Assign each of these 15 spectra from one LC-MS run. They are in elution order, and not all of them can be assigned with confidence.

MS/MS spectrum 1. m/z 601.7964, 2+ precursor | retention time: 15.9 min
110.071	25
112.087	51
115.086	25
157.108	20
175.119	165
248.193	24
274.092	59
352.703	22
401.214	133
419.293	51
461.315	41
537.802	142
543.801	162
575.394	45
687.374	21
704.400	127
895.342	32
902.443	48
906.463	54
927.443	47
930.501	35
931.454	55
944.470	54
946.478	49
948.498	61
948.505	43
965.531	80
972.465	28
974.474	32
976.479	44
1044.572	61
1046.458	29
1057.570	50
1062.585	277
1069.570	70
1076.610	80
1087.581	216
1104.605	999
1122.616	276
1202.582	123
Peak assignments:
* 112.09 = Imm-R-NH3
* 157.11 = y1-H2O
* 175.12 = y1
* 352.70 = b4-H3PO4(2+)
* 401.21 = y3
* 461.32 = b1
* 704.40 = b4-H3PO4
* 930.50 = b6-H3PO4
* 1202.58 = p
Best match: (tmtpro)-RSSS(ph)PER (prob. 40%); alternatively another sequence or form (prob. 60%)

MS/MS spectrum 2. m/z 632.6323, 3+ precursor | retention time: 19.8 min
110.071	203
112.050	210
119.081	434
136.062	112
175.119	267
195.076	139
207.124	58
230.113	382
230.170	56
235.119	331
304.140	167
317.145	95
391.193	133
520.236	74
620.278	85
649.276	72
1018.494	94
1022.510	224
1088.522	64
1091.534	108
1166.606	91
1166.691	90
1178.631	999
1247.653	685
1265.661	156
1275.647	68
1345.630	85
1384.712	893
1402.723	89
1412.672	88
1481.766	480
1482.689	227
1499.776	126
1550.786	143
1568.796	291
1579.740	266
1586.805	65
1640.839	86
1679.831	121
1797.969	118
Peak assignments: none made
Best match: no reliable match

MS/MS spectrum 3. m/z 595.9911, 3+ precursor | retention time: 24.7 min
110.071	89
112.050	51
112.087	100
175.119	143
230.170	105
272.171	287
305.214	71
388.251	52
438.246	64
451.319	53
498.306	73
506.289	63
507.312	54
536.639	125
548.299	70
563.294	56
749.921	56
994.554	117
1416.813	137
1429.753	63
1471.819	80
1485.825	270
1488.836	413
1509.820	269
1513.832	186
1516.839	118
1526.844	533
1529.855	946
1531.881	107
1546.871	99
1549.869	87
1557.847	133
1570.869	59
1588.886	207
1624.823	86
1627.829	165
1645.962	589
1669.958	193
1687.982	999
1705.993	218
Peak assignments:
* 112.09 = Imm-R-NH3
* 175.12 = y1
* 272.17 = y2
* 305.21 = tag ion
* 438.25 = y4-H3PO4
* 548.30 = b2
* 1416.81 = b7-H3PO4
Best match: (tmtpro)-QDNK(tmtpro)RPS(ph)PR (prob. 70%); alternatively another sequence or form (prob. 30%)

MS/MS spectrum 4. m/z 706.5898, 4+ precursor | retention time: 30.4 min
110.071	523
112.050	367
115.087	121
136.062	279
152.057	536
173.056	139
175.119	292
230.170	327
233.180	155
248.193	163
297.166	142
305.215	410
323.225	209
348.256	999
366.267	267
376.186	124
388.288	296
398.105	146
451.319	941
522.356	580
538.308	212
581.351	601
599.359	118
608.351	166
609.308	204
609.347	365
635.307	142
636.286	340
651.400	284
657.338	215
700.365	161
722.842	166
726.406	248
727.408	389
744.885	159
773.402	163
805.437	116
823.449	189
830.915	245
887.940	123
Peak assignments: none made
Best match: no confident match

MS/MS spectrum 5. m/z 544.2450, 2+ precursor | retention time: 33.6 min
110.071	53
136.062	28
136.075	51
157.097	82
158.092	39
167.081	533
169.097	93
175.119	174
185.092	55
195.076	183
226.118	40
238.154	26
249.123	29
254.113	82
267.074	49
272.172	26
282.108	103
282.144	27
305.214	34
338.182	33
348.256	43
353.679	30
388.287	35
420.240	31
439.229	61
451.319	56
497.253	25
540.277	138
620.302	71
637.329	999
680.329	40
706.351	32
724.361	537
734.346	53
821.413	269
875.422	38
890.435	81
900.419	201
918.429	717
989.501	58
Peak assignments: none made
Best match: unassigned

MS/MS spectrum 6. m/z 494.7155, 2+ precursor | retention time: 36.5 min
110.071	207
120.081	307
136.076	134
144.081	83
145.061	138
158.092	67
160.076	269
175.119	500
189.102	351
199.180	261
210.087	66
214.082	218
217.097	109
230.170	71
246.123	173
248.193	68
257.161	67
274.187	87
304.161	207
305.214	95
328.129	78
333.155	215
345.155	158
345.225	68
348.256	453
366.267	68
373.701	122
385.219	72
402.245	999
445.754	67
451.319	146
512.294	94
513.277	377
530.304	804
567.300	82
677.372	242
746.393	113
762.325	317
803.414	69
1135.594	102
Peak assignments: none made
Best match: unknown

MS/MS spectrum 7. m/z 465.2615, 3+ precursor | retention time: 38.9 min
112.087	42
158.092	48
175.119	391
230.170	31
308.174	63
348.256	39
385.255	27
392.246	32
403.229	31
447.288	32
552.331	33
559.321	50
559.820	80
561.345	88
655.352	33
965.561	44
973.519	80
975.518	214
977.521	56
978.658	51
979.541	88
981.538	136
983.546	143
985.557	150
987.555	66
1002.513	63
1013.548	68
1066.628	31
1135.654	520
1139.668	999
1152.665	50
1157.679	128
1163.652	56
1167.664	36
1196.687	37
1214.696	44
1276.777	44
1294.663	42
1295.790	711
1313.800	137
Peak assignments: none made
Best match: none found

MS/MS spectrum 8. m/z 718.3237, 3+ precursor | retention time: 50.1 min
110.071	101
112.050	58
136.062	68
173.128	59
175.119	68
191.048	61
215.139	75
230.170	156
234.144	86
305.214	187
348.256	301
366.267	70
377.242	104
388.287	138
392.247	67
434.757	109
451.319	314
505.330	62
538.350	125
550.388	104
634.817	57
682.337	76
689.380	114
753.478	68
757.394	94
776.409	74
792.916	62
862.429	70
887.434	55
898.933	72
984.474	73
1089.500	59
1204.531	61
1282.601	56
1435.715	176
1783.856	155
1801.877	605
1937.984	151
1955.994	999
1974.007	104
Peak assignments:
* 305.21 = tag ion
* 451.32 = y1
* 538.35 = y2
* 898.93 = y12-H3PO4(2+)
Best match: (ac)-SEQEVTYS(ph)S(ph)VRFSK(tmtpro) (prob. 15%); alternatively (ac)-SEQEVTY(ph)S(ph)SVRFSK(tmtpro) (prob. 10%); alternatively (ac)-SEQEVTY(ph)SS(ph)VRFSK(tmtpro) (prob. 10%); alternatively (ac)-SEQEVT(ph)YS(ph)SVRFSK(tmtpro) (prob. 5%); alternatively another sequence or form (prob. 60%)
Positional isomers that this scan does not fully resolve.

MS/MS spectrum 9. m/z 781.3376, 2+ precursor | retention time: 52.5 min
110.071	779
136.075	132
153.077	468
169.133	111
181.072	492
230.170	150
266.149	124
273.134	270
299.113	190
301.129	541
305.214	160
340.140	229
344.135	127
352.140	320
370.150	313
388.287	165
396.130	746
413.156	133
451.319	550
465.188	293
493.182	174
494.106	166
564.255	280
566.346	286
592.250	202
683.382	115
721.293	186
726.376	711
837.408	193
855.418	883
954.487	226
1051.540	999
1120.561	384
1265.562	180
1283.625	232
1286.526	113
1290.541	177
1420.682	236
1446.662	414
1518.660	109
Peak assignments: none made
Best match: unknown

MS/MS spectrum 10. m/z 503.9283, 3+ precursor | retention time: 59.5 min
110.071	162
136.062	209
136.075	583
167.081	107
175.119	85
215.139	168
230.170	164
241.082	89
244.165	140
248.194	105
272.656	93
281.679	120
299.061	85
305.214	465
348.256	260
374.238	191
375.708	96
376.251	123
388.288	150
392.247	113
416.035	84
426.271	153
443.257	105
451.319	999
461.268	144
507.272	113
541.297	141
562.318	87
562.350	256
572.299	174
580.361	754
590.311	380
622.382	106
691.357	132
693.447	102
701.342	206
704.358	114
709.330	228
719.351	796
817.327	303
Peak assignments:
* 281.68 = y2-H2O(2+)
* 305.21 = tag ion
* 392.25 = b1
* 451.32 = y1
* 461.27 = b2-H3PO4
* 562.35 = y2-H2O
* 580.36 = y2
* 590.31 = b3-H3PO4
* 693.45 = y3
* 719.35 = b4-H3PO4
* 817.33 = b4
Best match: (tmtpro)-SS(ph)EEIEK(tmtpro) (prob. 45%); alternatively (tmtpro)-SS(ph)EELEK(tmtpro) (prob. 45%)
I/L variants: identical fragment masses.

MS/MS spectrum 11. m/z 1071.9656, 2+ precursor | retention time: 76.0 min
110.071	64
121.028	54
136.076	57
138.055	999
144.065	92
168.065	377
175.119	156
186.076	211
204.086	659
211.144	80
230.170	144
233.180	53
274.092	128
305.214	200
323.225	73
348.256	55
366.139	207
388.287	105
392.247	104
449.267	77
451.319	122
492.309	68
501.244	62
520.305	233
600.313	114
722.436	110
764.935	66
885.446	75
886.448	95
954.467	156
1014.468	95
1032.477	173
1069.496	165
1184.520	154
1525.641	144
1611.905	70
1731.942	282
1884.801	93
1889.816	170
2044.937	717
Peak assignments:
* 136.08 = Imm-Y
* 175.12 = y1
* 305.21 = tag ion
* 392.25 = b1
* 449.27 = b2
* 492.31 = a3
* 501.24 = y3
* 520.31 = b3
* 600.31 = y4
* 885.45 = y7
* 954.47 = y8-H3PO4
* 1069.50 = y9-H3PO4
* 1184.52 = y10-H3PO4
* 1525.64 = y13-H3PO4
Best match: (tmtpro)-SGAPEDDDS(ph)GVEVYYR (prob. 99%)
Elemental formula: C82[13C]7H133N20[15N]2O37P
Precursor mass error: +2.4 ppm

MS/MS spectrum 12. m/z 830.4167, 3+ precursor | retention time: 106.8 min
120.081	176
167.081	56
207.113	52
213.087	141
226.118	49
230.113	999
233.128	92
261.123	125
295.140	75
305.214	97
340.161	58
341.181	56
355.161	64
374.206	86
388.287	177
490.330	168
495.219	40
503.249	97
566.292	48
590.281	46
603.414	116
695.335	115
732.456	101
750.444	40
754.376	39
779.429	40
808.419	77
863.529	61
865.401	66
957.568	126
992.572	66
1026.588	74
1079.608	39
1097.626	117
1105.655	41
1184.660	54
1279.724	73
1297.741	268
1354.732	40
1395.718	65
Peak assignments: none made
Best match: unidentified

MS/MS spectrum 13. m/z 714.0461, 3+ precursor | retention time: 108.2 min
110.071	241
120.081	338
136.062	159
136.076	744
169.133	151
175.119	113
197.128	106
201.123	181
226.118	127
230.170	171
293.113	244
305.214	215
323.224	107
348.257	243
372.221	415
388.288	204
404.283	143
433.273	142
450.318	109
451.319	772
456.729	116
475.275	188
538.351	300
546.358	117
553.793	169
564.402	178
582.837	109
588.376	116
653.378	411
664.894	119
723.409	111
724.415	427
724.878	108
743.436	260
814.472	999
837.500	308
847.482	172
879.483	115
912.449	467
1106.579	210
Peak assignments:
* 136.08 = Imm-Y
* 293.11 = int(YE)
* 305.21 = tag ion
* 433.27 = b1
* 451.32 = y1
* 538.35 = y2
* 546.36 = b2
* 653.38 = y3
* 724.42 = y4
* 743.44 = b4-H3PO4
* 814.47 = b5-H3PO4
* 837.50 = y5
* 912.45 = b5
* 1106.58 = b7-H3PO4
Best match: (tmtpro)-QIS(ph)QAYEVLADSK(tmtpro) (prob. 99%)
Elemental formula: C79[13C]14H153N18[15N]4O32P
Precursor mass error: +2.6 ppm

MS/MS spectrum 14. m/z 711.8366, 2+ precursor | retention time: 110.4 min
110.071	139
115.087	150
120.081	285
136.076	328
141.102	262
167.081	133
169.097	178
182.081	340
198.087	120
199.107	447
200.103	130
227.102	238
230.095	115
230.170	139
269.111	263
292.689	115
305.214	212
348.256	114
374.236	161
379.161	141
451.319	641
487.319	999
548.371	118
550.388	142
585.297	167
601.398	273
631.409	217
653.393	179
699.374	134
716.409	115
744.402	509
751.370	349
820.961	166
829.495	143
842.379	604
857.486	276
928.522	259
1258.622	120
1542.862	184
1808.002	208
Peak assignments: none made
Best match: no peptide assigned

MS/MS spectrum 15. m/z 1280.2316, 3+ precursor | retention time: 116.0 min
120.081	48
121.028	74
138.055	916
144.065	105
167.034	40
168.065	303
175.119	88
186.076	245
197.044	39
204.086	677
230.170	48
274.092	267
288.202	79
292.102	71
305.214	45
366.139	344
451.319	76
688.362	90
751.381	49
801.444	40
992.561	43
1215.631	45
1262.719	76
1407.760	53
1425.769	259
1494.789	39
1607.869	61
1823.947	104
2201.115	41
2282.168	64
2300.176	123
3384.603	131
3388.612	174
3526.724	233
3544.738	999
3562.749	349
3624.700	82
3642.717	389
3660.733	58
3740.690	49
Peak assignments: none made
Best match: no peptide assigned

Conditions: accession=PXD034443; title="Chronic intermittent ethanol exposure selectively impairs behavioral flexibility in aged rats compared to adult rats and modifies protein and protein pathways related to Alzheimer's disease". Sampled organism(s): Rattus norvegicus. Enzymatic digestion was performed using trypsin. Data acquired on Q Exactive HF.